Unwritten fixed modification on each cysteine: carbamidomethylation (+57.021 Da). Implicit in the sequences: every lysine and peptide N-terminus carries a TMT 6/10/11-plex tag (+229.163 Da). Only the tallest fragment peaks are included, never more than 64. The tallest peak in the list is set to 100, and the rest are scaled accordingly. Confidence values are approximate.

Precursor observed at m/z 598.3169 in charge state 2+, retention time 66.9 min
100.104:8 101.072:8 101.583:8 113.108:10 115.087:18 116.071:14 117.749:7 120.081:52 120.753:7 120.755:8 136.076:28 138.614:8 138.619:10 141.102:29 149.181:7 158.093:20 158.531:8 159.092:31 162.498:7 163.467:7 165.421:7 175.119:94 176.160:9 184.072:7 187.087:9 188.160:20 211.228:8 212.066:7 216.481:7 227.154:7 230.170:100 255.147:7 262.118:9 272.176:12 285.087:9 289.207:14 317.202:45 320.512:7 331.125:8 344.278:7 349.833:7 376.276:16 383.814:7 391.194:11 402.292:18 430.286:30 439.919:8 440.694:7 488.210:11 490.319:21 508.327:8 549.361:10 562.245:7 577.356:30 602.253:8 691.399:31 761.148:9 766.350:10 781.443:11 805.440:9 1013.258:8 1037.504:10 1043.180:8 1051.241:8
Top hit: SLFNNSER [very strong, 98%]
Modified residues: only the fixed ones | Error: -0.3 ppm | Matched intensity: 51% | Backbone bonds with an ion: 6 of 7 | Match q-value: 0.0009 | Organism: Drosophila melanogaster | Neutral mass: 1194.619 Da | Order not fixed by the main ion series: S6-E7
Fragment ions: 120.081 imm F | 158.093 y1-NH3+ | 175.119 y1+ | 230.170 tag ion | 289.207 a1+ | 317.202 b1+ | 331.125 internal NSE | 391.194 y3+ | 402.292 a2+ | 430.286 b2+ | 488.210 y4-NH3+ | 549.361 a3+ | 577.356 b3+ | 602.253 y5-NH3+ | 691.399 b4+ | 766.350 y6+ | 805.440 b5+

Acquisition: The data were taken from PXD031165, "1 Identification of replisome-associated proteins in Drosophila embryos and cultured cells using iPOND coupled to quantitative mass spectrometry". Species sampled: Drosophila melanogaster. Sample details: material: whole embryos; time: 3-5 h after egg laying (post-MZT); extract: iPOND streptavidin pull-down of EdU-labelled nascent chromatin; multiplexed conditions: EdU pulse and thymidine chase replicates. Protease: trypsin. Frag. method: HCD.